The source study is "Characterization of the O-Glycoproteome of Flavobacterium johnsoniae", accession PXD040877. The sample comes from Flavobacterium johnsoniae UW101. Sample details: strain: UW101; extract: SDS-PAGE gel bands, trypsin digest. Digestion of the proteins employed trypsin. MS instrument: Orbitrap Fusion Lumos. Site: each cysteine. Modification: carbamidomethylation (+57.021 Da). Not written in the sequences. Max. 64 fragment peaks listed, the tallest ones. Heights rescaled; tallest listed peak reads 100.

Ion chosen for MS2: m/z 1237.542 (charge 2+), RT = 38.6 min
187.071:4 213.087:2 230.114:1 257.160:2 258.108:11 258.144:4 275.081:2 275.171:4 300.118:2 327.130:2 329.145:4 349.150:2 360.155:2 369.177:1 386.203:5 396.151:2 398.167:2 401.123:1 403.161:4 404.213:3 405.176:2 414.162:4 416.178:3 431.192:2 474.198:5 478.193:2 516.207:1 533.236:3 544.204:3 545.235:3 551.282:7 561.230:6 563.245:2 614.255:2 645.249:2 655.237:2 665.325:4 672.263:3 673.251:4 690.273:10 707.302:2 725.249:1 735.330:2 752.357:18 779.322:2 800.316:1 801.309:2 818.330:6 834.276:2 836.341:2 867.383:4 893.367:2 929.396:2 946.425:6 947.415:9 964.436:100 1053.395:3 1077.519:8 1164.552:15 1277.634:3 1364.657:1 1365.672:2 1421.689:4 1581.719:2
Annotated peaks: y2 +QK 275.171; y3 +E 404.213; y4 +F 551.282; y5 +N 665.325; y6 +S 752.357; y7 +D 867.383; y8 +P 964.436; y9 +I 1077.519; y10 +S 1164.552; y11 +I 1277.634; y12 +S 1364.657; y13 +G 1421.689; y14 +C 1581.719; b2 +DA 187.071; b3 +A 258.108; b4 +A 329.145; b5 +S 416.178; b6 +F 563.245; b8 +SE 779.322; b9 +N 893.367; b10 +C 1053.395; y2-H2O 257.160; y2-NH3 258.144; y3-H2O 386.203; y6-NH3 735.330; y8-H2O 946.425; y8-NH3 947.415; b5-H2O 398.167; b6-H2O 545.235; a3 230.114; int. PD 213.087; int. NC 275.081; int. PDS 300.118; int. SNF 349.150; int. FEQ 405.176; int. PDSN 414.162; int. FSEN 478.193; int. PDSNF 561.230; int. PDSNFE 690.273; y12 isotope 1365.672
Hits: {"DAAASFSENCGSISIPDSNFEQK": "99%"}
Formula: C103H156N28O41S; Monoisotopic mass: 2473.0703 Da; Explained intensity: 82%; Bond coverage: 19 of 22; Measured neutral mass: 2473.069 Da; Order not fixed by the main ion series: D1-A2, S7-E8, Q22-K23